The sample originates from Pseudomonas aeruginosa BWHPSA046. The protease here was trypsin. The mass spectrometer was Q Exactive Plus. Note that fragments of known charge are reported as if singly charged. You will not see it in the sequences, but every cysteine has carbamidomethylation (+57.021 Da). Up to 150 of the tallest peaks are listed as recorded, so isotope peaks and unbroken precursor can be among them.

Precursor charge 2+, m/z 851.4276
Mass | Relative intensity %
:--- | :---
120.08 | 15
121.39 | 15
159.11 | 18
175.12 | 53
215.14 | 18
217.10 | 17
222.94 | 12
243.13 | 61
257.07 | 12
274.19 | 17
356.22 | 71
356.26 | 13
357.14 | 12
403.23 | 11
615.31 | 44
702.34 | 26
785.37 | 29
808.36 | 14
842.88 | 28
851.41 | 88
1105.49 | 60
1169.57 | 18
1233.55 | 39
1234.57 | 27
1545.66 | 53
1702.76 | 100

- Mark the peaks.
  y1 +R 175.12, y2 +V 274.19, y3 +E 403.23, y5 +PD 615.31, y6 +S 702.34, y9 +QQM[Oxidation] 1105.49, y10 +Q 1233.55, b2 +EL 243.13, b3 +L 356.22, y7-CH4SO 785.37, a2 215.14

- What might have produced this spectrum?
  ELLLQQQM[Oxidation]SPDEVR (confident)

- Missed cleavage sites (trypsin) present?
  No missed cleavages.

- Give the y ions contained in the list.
  y1, y2, y3, y5, y6, y9 and y10.

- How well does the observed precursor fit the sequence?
  The theoretical value, m/z 851.4274, yields a relative error of +0.2 ppm.

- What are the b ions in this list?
  b2 and b3.